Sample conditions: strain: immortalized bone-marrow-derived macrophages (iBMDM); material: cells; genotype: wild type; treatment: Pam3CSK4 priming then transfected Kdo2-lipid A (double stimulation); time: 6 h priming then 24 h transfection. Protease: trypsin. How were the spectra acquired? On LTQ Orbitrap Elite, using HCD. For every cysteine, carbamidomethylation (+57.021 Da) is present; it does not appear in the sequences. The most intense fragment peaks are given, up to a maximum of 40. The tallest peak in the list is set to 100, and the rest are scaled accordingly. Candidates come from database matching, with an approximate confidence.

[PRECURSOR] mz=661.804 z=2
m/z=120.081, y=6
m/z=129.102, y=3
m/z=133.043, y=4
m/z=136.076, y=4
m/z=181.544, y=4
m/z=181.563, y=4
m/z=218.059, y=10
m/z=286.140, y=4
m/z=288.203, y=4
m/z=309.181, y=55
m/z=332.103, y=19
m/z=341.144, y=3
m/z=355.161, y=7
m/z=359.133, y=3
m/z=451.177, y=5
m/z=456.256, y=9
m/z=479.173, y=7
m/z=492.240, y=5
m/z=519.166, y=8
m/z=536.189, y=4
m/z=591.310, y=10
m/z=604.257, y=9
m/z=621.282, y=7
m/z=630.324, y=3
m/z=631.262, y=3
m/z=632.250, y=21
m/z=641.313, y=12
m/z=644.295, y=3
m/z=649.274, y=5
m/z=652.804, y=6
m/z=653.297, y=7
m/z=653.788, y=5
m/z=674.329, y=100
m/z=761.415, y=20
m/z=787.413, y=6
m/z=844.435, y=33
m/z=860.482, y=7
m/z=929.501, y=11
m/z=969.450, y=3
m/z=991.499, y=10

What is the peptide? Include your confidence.
CGNFGIPCELR (prob. 99%)

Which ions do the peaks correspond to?
120.08 = imm. F; 133.04 = a(1); 218.06 = b(2); 288.20 = y(2); 332.10 = b(3); 451.18 = a(4); 479.17 = b(4); 519.17 = b(5)-NH3; 536.19 = b(5); 621.28 = a(6); 631.26 = b(6)-H2O; 632.25 = b(6)-NH3; 649.27 = b(6); 674.33 = y(5); 787.41 = y(6); 844.44 = y(7); 991.50 = y(8)

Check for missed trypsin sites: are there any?
The peptide contains none.

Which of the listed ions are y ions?
y2, y5, y6, y7 and y8.

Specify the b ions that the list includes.
b2, b3, b4, b5 and b6.